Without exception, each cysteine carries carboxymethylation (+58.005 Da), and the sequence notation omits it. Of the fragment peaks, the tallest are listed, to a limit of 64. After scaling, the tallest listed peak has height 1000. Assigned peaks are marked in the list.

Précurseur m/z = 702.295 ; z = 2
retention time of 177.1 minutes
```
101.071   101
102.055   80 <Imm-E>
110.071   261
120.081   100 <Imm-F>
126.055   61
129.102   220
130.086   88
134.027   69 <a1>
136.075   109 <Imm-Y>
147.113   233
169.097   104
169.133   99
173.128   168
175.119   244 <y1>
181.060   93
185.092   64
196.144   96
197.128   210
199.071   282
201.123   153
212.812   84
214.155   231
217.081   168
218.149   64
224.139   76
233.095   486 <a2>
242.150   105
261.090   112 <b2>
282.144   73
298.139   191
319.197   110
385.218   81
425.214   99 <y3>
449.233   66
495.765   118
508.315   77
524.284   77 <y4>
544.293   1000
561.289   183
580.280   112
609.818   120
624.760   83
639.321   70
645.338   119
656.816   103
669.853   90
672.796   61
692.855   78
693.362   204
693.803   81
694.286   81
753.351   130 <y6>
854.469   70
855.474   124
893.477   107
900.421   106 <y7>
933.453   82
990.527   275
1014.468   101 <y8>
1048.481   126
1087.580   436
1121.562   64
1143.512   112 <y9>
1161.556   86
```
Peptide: CVENFNDVSYR (prob. 0.95)
Modified residues: only the fixed ones; Molecular formula: C59H86N16O22S; Monoisotopic mass: 1402.5823 Da; Bond coverage: 7 of 10; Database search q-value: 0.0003; Measured neutral mass: 1402.575 Da

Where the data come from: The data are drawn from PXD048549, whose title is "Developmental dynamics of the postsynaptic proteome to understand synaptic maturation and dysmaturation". The study covers Callithrix jacchus and Mus musculus. The sample was digested using trypsin. The instrument in this experiment was Q Exactive HF-X; ions were fragmented by HCD.